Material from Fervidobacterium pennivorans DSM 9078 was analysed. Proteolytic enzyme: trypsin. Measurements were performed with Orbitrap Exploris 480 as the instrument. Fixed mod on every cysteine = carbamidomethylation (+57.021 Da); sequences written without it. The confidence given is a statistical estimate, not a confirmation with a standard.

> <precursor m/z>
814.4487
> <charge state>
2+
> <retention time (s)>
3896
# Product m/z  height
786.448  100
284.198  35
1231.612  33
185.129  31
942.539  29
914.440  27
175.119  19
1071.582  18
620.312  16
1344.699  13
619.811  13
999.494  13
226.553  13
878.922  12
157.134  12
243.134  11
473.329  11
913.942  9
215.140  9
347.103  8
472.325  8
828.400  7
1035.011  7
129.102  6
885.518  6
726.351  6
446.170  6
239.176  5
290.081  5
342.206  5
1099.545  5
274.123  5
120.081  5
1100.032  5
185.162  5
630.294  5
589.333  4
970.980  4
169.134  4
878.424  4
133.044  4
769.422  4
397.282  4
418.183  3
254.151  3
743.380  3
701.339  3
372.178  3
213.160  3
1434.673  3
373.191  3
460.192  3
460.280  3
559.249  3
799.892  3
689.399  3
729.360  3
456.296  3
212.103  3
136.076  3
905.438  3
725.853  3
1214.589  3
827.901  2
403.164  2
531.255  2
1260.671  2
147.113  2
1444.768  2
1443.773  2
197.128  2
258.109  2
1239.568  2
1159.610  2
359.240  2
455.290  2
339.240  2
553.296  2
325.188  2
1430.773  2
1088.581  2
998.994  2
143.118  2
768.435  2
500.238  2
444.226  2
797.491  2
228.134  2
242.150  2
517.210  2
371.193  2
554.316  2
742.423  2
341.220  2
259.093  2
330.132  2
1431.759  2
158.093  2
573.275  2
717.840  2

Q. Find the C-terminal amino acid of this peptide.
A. Arginine (R)

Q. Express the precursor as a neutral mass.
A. First m/z − 1.00728, then × 2: 1626.883 Da.

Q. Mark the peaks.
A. 133.044 (immonium C(cam)), 157.134 (a2), 158.093 (y1-NH3), 169.134 (int. VP-CO), 175.119 (y1), 185.129 (b2), 197.128 (int. VP), 213.160 (int. IV), 254.151 (int. GVP), 274.123 (int. IC), 284.198 (b3), 290.081 (int. CQ(deam)), 347.103 (int. CQ(deam)G), 359.240 (y3), 373.191 (int. VIC), 397.282 (b4), 403.164 (int. ICQ(deam)), 446.170 (int. CQ(deam)GV), 689.399 (y7), 726.351 (b7-NH3), 743.380 (b7), 768.435 (y8-H2O), 769.422 (y8-NH3), 786.448 (y8), 885.518 (y9), 942.539 (y10), 1071.582 (y11), 1214.589 (y12-NH3), 1231.612 (y12), 1344.699 (y13), 1443.773 (y14), 1444.768 (y14 M+1)

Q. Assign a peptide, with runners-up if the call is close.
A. AIVICQ(deam)GVPGTTAAIR
Conf.: 0.99

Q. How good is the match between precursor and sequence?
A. The calculated value is m/z 814.4454, and the resulting error is +4.0 ppm.

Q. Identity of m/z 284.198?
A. The ion b3 accounts for m/z 284.198: the first 3 residues (AIV), charge 1+.